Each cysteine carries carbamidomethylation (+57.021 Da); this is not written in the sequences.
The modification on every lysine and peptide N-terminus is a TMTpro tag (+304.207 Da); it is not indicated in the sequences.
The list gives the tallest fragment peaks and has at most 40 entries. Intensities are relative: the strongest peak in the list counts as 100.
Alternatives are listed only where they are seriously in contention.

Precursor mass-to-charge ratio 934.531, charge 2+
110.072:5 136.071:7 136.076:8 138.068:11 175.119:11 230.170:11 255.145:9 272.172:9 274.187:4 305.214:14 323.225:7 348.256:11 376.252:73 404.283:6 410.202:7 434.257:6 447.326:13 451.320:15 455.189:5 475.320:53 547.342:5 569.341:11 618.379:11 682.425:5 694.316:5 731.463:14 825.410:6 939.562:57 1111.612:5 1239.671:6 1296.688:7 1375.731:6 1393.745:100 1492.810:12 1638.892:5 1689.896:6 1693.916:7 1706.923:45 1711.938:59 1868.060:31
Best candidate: AVPGGAGDASVLPSLPR, 99%
Formula: C76[13C]7H139N21[15N]2O25
Calculated mass: 1867.0488 Da
Share of listed intensity explained: 64%
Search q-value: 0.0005
Measured neutral mass: 1867.047 Da
Labelled peaks: y(1) = 175.119, y(2) = 272.172, y(5) = 569.341, y(6) = 682.425, y(9) = 939.562, y(11) = 1111.612, y(13) = 1239.671, y(14) = 1296.688, y(15) = 1393.745, y(16) = 1492.810, b(1) = 376.252, b(2) = 475.320, y(2)-NH3 = 255.145, y(15)-H2O = 1375.731, a(1) = 348.256, a(2) = 447.326, precursor = 1868.060, int(PGGAGD) = 455.189, intact tag = 305.214

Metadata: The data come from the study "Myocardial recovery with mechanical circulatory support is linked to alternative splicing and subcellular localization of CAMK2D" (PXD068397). Sample organism: Homo sapiens. Enzyme used for proteolysis: trypsin. Acquired on Q Exactive HF-X. Fragment peaks have been charge-reduced to 1+ wherever their charge could be determined.